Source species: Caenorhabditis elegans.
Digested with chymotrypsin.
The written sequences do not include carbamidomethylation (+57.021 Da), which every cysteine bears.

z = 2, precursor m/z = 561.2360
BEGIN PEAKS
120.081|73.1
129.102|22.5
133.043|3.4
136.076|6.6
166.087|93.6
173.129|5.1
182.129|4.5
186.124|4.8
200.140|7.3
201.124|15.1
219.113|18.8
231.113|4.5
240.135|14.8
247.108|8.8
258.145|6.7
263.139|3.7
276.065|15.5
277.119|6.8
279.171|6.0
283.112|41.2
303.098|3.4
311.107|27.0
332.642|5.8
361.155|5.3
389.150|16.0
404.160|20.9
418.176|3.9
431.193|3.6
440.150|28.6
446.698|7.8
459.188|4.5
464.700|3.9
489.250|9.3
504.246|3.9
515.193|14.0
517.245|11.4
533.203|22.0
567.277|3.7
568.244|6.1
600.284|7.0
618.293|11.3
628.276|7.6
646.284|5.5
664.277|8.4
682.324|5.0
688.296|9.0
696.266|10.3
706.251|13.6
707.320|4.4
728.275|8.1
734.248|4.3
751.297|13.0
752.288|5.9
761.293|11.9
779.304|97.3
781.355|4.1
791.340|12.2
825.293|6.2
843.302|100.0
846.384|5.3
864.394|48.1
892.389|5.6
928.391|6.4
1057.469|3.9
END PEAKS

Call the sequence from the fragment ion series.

For precursor m/z 561.2360 and charge 2+: neutral mass 1120.457 Da.

y series, reading in from the C-terminus, initial value water plus a proton (19.018):
y1 166.087: +147.069 = F
y2 279.171: +113.084 = L/I
y(n) 682.324: +403.153 = unidentified residues
Gap from the last y ion to MH+: 439.14 = unidentified residues

The b series is read from the N-terminus and starts from a proton (1.007):
b2 311.107: +310.100 = perhaps M(+15.99) + Y (order unknown)
b3 440.150: +129.043 = E
b4 568.244: +128.094 = K
b5 728.275: +160.031 = C(+57.02)
b6 843.302: +115.027 = D
From the last b ion to the whole peptide (MH+, less water): 260.15 = perhaps F + L/I (order unknown)

The steps fix [310.100]EKCDLF, where a mass stands for residues that they leave open. I and L are not distinguished.

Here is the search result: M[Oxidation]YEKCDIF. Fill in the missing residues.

310.100 Da is M[Oxidation]Y, whose residues add up to 310.099.
Total: 1120.457 Da calculated, 1120.457 Da from the precursor.

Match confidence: almost certain, 99%
Fragment matches: 166.09 (y(1)), 279.17 (y(2)), 682.32 (y(5)), 311.11 (b(2)), 440.15 (b(3)), 568.24 (b(4)), 728.28 (b(5)), 843.30 (b(6)), 247.11 (b(2)-CH4SO), 504.25 (b(4)-CH4SO), 664.28 (b(5)-CH4SO), 779.30 (b(6)-CH4SO), 825.29 (b(6)-H2O), 892.39 (b(7)-CH4SO), 283.11 (a(2)), 240.14 (internal EK-H2O), 258.15 (internal EK), 276.07 (internal CD), 389.15 (internal CDI), 404.16 (internal KCD), 418.18 (internal EKC), 517.25 (internal KCDI), 533.20 (internal EKCD), 120.08 (imm F), 133.04 (imm C(cam)), 136.08 (imm Y)